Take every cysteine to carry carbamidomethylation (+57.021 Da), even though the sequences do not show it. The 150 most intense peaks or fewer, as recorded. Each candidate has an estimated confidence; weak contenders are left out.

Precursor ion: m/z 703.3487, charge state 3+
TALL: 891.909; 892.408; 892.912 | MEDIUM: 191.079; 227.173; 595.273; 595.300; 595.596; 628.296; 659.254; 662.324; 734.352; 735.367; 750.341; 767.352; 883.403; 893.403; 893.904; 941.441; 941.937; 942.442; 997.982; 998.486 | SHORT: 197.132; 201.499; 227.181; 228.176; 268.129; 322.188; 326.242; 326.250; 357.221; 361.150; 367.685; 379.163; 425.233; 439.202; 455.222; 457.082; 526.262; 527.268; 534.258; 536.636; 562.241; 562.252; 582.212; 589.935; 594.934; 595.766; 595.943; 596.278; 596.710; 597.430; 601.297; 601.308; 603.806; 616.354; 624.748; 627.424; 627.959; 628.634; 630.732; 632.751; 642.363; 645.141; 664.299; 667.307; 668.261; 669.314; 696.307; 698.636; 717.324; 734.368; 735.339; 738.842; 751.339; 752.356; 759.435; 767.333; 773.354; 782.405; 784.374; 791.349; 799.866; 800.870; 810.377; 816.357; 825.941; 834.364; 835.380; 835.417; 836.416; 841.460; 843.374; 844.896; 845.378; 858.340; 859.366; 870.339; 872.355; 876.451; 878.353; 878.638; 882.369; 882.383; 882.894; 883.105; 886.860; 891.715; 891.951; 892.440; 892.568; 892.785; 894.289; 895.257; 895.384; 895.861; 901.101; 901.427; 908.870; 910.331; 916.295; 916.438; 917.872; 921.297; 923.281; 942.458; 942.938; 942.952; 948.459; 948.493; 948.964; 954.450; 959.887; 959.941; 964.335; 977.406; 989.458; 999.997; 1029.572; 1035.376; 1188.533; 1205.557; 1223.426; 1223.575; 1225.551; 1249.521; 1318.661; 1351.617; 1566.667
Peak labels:
y4 595.300
y6 +GD 767.352
y7 +D 882.383
y13 2+ 799.866
y14 2+ +S 843.374
y15 2+ +P 891.909
y16 2+ +V 941.441
y16 3+ 627.959
y17 2+ +L 997.982
b2 +IL 227.173
b3 +V 326.242
y13-NH3 2+ 791.349
y14-H2O 2+ 834.364
y15-H2O 2+ 882.894
y15-NH3 2+ 883.403
y17-NH3 2+ 989.458
internal PNKD 455.222
internal PSTFE 562.252
y16 3+ 13C 628.296
y16 3+ 13C2 628.634
y15 2+ 13C 892.408
y16 2+ 13C 941.937
y16 2+ 13C2 942.442
y16 2+ 13C3 942.938
y17 2+ 13C 998.486
Possible peptides:
* ILVPSTFEPNKDGDFCIR - probable, 90%
Chemical formula: C94H146N24O29S
Theoretical neutral mass: 2107.0408 Da
Precursor mass error: -7.8 ppm
Matched intensity: 44%
Protein: Calpain-2 catalytic subunit (CAPN2, P17655)
Location: 483-500

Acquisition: organism=Homo sapiens. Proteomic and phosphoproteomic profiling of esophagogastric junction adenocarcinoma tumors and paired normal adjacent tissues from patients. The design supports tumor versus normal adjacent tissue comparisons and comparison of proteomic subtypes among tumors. Peptides were generated by digestion with trypsin. Instrument | autoflex.